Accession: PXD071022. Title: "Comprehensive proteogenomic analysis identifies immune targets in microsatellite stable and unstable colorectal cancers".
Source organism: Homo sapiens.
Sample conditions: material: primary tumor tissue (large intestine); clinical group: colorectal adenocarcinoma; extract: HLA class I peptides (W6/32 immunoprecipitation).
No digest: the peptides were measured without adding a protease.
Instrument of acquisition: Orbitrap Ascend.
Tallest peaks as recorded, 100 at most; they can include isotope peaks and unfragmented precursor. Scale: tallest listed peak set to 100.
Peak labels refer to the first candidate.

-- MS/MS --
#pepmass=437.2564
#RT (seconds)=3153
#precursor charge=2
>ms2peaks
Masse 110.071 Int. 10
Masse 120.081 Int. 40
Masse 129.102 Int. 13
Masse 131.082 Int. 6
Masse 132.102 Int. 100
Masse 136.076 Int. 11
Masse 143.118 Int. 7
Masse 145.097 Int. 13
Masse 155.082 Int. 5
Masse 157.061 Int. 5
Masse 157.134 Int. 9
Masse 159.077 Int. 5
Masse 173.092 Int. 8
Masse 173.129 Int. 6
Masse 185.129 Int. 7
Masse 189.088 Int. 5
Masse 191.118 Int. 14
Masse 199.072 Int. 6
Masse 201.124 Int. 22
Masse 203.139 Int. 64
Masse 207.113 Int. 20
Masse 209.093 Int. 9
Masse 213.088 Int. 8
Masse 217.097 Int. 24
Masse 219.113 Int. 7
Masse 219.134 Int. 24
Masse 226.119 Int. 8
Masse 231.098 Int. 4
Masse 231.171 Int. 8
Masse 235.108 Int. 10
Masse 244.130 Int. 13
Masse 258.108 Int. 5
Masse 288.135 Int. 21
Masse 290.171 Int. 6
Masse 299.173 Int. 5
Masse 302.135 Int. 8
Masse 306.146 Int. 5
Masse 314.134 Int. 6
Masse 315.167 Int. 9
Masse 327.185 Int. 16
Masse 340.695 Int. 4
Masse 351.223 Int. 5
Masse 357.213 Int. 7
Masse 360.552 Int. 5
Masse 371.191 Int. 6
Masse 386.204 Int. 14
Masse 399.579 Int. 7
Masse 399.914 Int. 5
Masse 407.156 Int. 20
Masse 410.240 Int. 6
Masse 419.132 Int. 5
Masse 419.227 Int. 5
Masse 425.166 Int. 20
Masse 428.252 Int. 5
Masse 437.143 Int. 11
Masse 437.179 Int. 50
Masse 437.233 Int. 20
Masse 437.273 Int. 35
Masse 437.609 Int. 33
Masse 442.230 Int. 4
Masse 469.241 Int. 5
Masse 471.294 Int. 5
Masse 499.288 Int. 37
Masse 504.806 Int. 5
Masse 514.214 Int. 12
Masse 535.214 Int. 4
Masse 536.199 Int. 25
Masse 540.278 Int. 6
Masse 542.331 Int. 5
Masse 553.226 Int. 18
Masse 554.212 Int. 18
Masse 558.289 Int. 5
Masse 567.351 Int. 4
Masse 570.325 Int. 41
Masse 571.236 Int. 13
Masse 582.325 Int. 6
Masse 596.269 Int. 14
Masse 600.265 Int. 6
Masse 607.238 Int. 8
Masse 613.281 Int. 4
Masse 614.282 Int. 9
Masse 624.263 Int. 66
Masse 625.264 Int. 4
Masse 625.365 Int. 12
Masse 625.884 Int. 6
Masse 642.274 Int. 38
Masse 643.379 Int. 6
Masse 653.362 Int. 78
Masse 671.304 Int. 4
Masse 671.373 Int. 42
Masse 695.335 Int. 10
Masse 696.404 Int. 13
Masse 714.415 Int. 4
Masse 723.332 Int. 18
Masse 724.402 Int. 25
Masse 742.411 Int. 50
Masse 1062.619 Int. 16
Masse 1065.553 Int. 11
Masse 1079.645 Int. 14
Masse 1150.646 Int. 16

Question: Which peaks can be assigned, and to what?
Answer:
132.10 y1
203.14 y2
244.13 b2
315.17 b3
386.20 b4
499.29 b5
570.33 b6
671.37 b7
742.41 b8
185.13 y2-H2O
357.21 y4-H2O
226.12 b2-H2O
653.36 b7-H2O
327.19 b7-H2O²⁺
724.40 b8-H2O
471.29 a5
542.33 a6
643.38 a7
714.42 a8
428.25 parent-H2O²⁺
258.11 DAA internal
371.19 DAAL internal

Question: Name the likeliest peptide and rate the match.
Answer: KDAALATAL, probability 0.99

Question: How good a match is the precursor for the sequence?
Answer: Theory gives m/z 437.2556; the error is then +1.7 ppm.

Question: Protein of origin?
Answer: Lamin-B1 (LMNB1, P20700), residues 145 to 153.

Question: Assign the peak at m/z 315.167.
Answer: The peak at m/z 315.167 is b3: the first 3 residues (KDA), charge 1+.